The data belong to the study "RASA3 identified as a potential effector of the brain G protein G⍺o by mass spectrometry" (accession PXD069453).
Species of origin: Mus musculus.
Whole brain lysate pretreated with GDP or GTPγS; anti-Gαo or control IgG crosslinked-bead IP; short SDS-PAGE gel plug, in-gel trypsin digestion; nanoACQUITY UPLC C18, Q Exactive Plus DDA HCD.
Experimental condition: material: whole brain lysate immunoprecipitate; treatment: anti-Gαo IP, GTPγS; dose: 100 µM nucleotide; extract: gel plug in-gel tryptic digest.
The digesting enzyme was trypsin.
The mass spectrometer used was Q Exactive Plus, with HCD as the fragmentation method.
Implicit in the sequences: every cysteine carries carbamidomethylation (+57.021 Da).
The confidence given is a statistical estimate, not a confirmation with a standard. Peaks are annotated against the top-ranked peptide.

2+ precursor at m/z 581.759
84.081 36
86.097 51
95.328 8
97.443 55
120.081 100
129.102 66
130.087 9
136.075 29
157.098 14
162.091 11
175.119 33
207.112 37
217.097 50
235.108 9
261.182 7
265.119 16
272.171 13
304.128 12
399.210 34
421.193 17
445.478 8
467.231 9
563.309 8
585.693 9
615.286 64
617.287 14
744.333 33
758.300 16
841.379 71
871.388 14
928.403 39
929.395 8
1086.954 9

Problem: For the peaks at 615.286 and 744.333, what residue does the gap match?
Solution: They sit 129.047 apart, and that matches glutamate (E) (residue mass 129.043).

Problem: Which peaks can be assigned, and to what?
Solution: 175.119 = y1 +R, 399.210 = y3 +SH, 615.286 = y5 +TD, 744.333 = y6 +E, 841.379 = y7 +P, 421.193 = y7²⁺, 928.403 = y8 +S, 235.108 = b2 +FS, 217.097 = b2-H2O, 304.128 = b3-H2O, 207.112 = a2, 120.081 = immonium F

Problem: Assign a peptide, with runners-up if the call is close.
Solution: FSSPETDSHR
Certainty: 0.99
Could also be: -